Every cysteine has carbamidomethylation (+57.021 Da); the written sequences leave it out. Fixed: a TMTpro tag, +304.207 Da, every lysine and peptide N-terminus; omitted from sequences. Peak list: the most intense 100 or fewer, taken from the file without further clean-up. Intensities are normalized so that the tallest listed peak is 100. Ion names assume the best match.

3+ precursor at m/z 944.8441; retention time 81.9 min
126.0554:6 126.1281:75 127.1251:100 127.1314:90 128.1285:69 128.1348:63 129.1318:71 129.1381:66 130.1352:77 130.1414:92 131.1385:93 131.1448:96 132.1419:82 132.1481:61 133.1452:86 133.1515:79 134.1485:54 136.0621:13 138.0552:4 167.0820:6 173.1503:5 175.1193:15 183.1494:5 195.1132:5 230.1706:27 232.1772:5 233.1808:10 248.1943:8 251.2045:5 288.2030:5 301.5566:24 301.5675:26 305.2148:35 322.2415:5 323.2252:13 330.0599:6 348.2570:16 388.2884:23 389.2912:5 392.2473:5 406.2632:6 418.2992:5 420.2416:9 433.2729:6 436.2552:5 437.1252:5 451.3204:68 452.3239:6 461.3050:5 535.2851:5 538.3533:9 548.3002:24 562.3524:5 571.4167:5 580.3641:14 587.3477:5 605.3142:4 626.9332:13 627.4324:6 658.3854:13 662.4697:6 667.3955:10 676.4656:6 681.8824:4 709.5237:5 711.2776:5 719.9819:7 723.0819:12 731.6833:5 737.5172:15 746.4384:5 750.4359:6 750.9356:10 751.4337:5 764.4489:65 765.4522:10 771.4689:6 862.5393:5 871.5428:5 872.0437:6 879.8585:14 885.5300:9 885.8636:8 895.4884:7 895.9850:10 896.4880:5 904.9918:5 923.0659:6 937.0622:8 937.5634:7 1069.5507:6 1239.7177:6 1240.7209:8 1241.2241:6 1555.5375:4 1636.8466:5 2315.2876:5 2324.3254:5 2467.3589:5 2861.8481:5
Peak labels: 126.1281 = tag reporter; 127.1251 = tag reporter; 127.1314 = tag reporter; 128.1285 = tag reporter; 128.1348 = tag reporter; 129.1318 = tag reporter; 129.1381 = tag reporter; 130.1352 = tag reporter; 130.1414 = tag reporter; 131.1385 = tag reporter; 131.1448 = tag reporter; 132.1419 = tag reporter; 132.1481 = tag reporter; 133.1452 = tag reporter; 133.1515 = tag reporter; 134.1485 = tag reporter; 305.2148 = whole tag; 451.3204 = y1; 452.3239 = y1 isotope; 562.3524 = y2-H2O; 580.3641 = y2; 626.9332 = b3-H3PO4++; 627.4324 = b3-H3PO4++ isotope; 667.3955 = y3; 676.4656 = b4-H3PO4++; 709.5237 = a1; 719.9819 = b5-H3PO4++; 737.5172 = b1; 746.4384 = y4-H2O; 764.4489 = y4; 765.4522 = y4 isotope; 895.4884 = y5; 896.4880 = y5 isotope
Best match: KKT[+79.9663]VSFS[+79.9663]SMPSEK
Chance of being right: 0.35
Not ruled out: KKT[+79.9663]VSFSS[+79.9663]MPSEK (prob. 0.35); KKT[+79.9663]VS[+79.9663]FSSMPSEK (prob. 0.25)
The site of the modification is ambiguous.
Organism: Mus musculus | Precursor neutral mass: 2831.510 Da

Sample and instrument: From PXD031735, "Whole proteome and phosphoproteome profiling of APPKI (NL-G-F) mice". Sampled organism(s): Mus musculus. The sample: material: brain. Enzymatic digestion was performed using trypsin. Run on Q Exactive HF, fragmented with HCD.